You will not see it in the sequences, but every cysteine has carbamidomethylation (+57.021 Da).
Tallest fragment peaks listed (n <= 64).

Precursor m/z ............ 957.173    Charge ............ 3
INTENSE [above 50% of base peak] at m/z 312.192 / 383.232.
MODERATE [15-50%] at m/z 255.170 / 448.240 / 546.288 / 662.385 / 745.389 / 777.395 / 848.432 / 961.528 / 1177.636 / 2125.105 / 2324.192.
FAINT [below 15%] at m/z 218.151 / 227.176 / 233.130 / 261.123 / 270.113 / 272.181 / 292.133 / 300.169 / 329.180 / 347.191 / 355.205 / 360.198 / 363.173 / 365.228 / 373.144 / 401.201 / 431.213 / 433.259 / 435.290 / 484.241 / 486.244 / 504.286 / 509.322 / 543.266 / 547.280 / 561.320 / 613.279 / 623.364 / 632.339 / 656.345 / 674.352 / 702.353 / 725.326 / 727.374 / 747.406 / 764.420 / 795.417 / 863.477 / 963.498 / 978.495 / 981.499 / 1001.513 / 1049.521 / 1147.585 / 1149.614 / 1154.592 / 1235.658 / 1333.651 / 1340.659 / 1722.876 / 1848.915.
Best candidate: [Formyl]-LLGAYQAYLRPYVGEWLADTITEAK
Posterior probability: 0.90
Also possible: none
Monoisotopic mass: 2868.4698 Da
Explained intensity: 75%
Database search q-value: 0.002
Protein match: Apolipoprotein A-II (apoa2, A0A671WM58)
Residues: 142-166
Organism: Sparus aurata
Residues whose order the peaks leave open: L1-L2, P11-V13, G14-E15, A24-K25
Fragment assignments: 312.192 is b(3) | 383.232 is b(4) | 848.432 is y(8) | 255.170 is b(2) | 745.389 is b(7) | 1177.636 is b(10) | 448.240 is y(4) | 662.385 is y(6) | 546.288 is b(5) | 2125.105 is y(18) | 777.395 is y(7) | 961.528 is y(9) | 2324.192 is y(20) | 1722.876 is b(15) | 1333.651 is y(12) | 1147.585 is y(10) | 329.180 is y(3)-H2O | 218.151 is y(2) | 1848.915 is y(16) | 674.352 is b(6) | 292.133 is internal-YQ | 561.320 is y(5) | 981.499 is y(17) 2+ | 347.191 is y(3) | 373.144 is internal-GEW | 504.286 is internal-AYLR | 727.374 is b(7)-H2O | 656.345 is b(6)-H2O | 261.123 is internal-PY | 401.201 is internal-LADT | 431.213 is y(4)-NH3 | 227.176 is a(2) | 300.169 is internal-WL | 433.259 is internal-YLR | 365.228 is b(4)-H2O | 233.130 is internal-PY-CO

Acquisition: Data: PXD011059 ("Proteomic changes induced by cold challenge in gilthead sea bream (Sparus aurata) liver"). Derived from Sparus aurata. Conditions of this sample: material: liver (pool of three fish); time: t1 (end of 4-week cooling to 11 °C); medium: experimental feed formulation; setting: recirculating aquaculture system tanks; extract: urea/thiourea/CHAPS protein extract, filter-aided tryptic digest. The enzyme used for digestion was trypsin. Instrument of acquisition: Q-Tof Ultima.